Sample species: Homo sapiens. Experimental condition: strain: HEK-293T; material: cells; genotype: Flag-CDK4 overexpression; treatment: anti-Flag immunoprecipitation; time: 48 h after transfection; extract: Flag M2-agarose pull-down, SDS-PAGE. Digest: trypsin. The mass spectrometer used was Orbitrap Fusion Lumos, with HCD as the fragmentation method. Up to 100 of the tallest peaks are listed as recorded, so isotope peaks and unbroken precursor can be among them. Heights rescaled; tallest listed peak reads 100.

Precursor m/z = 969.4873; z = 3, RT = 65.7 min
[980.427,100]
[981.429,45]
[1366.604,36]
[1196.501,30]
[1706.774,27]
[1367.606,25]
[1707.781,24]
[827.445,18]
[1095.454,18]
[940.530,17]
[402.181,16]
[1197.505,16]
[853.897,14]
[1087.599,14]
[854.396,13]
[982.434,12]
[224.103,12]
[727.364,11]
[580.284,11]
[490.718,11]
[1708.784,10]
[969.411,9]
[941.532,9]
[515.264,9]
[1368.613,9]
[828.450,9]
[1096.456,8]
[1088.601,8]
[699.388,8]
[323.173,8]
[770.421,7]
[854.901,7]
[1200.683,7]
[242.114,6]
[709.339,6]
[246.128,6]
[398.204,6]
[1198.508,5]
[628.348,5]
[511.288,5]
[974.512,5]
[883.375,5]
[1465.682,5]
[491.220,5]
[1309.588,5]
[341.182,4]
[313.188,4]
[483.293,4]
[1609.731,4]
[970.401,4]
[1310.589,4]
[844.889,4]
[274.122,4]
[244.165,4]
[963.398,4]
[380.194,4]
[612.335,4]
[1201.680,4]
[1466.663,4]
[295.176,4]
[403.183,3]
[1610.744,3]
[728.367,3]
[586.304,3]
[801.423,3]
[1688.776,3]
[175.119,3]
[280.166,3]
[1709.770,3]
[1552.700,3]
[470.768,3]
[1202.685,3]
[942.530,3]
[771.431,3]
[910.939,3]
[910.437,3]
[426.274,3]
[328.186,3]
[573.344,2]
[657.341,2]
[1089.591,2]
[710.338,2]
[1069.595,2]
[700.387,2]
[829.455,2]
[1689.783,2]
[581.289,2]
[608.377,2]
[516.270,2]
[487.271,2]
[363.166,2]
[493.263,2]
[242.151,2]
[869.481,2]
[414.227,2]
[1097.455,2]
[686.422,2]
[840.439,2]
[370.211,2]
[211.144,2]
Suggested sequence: C(+57.02)LQILAAGLFLPGSVGITDPC(+71.04)ESGNFR
Confidence in the match: 75%
Competing matches: -
Neutral mass: 2905.440 Da
Peak labels: 175.119 y1; 580.284 y5; 883.375 y7; 980.427 y8; 490.718 y8++; 1095.454 y9; 1196.501 y10; 1309.588 y11; 1366.604 y12; 1465.682 y13; 1552.700 y14; 1609.731 y15; 1706.774 y16; 853.897 y16++; 910.437 y17++; 274.122 b2; 402.181 b3; 515.264 b4; 628.348 b5; 699.388 b6; 770.421 b7; 827.445 b8; 940.530 b9; 1087.599 b10; 1200.683 b11; 963.398 y8-NH3; 1688.776 y16-H2O; 844.889 y16-H2O++; 1069.595 b10-H2O; 246.128 a2; 487.271 a4; 211.144 internal-LP; 224.103 internal-PGS-H2O; 242.114 internal-PGS; 242.151 internal-LQ; 313.188 internal-LAAG; 341.182 internal-PGSV; 398.204 internal-PGSVG; 426.274 internal-QILA; 511.288 internal-PGSVGI; 403.183 b3 iso1; 491.220 y8++ iso1; 516.270 b4 iso1; 581.289 y5 iso1; 700.387 b6 iso1; 771.431 b7 iso1; 828.450 b8 iso1; 829.455 b8 iso2; 854.396 y16++ iso1; 854.901 y16++ iso2; 910.939 y17++ iso1; 941.532 b9 iso1; 942.530 b9 iso2; 981.429 y8 iso1; 982.434 y8 iso2; 1088.601 b10 iso1; 1096.456 y9 iso1; 1097.455 y9 iso2; 1197.505 y10 iso1; 1198.508 y10 iso2; 1201.680 b11 iso1; 1202.685 b11 iso2; 1310.589 y11 iso1; 1367.606 y12 iso1; 1368.613 y12 iso2; 1610.744 y15 iso1; 1689.783 y16-H2O iso1; 1707.781 y16 iso1; 1708.784 y16 iso2